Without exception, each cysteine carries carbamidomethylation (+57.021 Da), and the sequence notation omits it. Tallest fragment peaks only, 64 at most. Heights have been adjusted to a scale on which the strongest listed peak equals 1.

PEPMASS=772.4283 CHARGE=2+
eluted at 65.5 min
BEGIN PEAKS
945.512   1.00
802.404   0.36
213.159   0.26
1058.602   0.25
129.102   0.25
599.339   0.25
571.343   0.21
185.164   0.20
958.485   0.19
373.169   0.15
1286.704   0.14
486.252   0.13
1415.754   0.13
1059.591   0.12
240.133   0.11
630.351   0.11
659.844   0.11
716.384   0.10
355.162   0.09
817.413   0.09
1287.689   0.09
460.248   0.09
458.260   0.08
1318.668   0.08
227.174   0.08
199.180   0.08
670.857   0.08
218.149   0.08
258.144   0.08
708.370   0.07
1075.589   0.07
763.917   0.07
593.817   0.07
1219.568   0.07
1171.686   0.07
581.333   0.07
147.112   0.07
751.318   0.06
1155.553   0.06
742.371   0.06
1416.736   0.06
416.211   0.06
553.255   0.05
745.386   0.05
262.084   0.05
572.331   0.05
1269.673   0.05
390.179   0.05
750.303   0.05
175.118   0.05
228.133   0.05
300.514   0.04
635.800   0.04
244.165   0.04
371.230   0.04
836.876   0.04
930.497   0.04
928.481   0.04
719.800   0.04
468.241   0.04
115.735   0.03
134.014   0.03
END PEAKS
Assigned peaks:
* 129.102 = y1-H2O
* 147.112 = y1
* 199.180 = IL-CO internal
* 227.174 = IL internal
* 240.133 = b2-H2O
* 258.144 = b2
* 355.162 = b3-H2O
* 373.169 = b3
* 416.211 = y4
* 458.260 = a4
* 468.241 = b4-H2O
* 486.252 = b4
* 571.343 = a5
* 581.333 = b5-H2O
* 599.339 = b5
* 670.857 = b11++
* 708.370 = y12++
* 763.917 = p-NH3++
* 928.481 = y8-NH3
* 945.512 = y8
* 1058.602 = y9
* 1171.686 = y10
* 1269.673 = y11-NH3
* 1286.704 = y11
* 1415.754 = y12
Candidates, best first:
#1 KEDILPYLRPDGK (confident)
Formula: C70H114N18O21 | Monoisotopic mass: 1542.8406 Da | Precursor mass error: +0.9 ppm | Explained intensity: 54% | Stretches of unproven order: P6-R9, P10-D11

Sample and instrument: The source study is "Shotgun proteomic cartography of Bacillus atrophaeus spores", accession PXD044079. The sample comes from Bacillus atrophaeus ATCC 9372. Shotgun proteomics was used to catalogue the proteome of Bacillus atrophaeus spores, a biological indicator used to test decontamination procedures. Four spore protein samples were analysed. The sample: strain: ATCC 9372; material: spores; extract: SDS-PAGE single band, trypsin digest. Protease: trypsin. Source instrument: Q Exactive HF.